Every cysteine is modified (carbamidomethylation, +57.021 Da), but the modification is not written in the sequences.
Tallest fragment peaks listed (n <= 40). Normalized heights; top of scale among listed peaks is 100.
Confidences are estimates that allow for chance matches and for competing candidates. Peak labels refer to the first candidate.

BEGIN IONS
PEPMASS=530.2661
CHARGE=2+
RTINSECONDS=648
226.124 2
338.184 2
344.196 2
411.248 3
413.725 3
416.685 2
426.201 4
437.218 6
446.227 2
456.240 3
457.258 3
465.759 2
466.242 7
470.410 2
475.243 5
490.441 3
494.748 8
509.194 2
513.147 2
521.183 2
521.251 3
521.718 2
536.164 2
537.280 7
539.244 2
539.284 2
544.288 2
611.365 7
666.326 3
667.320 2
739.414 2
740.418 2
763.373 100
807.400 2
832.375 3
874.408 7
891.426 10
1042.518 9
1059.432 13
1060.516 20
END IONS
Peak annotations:
y2: 338.184
y3: 466.242
y4: 537.280
y5: 666.326
y6: 763.373
y7: 891.426
y7++: 446.227
y8++: 494.748
y7-NH3: 874.408
y7-H2O++: 437.218
parent-H2O++: 521.251
int QPEA: 426.201
Peptide call: APQPEAQYR (confident)
Modifications: none | Cleavages seen: 7 of 8 | Protein: Uncharacterized protein (CHLRE_16g695050v5, A0A2K3CS97) | Position in protein: 2-10 | Species: Chlamydomonas reinhardtii | Order taken from the database: Y8-R9

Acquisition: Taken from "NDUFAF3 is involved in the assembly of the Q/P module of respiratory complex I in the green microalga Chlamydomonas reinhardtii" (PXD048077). Derived from Chlamydomonas reinhardtii. Sample details: material: purified mitochondria; extract: immunoprecipitation eluate. Peptides were produced with trypsin as the protease. The instrument in this experiment was Q Exactive.